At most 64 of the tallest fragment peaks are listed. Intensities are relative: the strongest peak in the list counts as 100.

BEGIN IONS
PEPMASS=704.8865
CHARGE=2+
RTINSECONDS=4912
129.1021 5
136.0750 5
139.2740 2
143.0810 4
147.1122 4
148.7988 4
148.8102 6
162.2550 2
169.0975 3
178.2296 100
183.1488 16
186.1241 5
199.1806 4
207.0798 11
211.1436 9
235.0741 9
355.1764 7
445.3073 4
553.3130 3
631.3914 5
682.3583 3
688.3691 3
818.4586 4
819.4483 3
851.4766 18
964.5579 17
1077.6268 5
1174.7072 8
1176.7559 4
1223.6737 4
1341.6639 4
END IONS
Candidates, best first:
- M[Oxidation]SPILGYWK[Carbamidomethyl]IK | 75%
- something else | 25%
Precursor neutral mass: 1407.758 Da
Ion assignments: {"129.1021": "y1-H2O", "136.0750": "imm Y", "147.1122": "y1", "207.0798": "a2", "235.0741": "b2", "445.3073": "y3", "631.3914": "y4", "851.4766": "y6", "964.5579": "y7", "1174.7072": "y9"}

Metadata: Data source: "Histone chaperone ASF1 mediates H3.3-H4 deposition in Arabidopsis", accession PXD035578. Origin (species): Arabidopsis thaliana. Recorded for this sample: strain: Col-0; method: IP-MS, 140 min gradient, Orbitrap. Protease used: trypsin. Fragment ions were generated by HCD.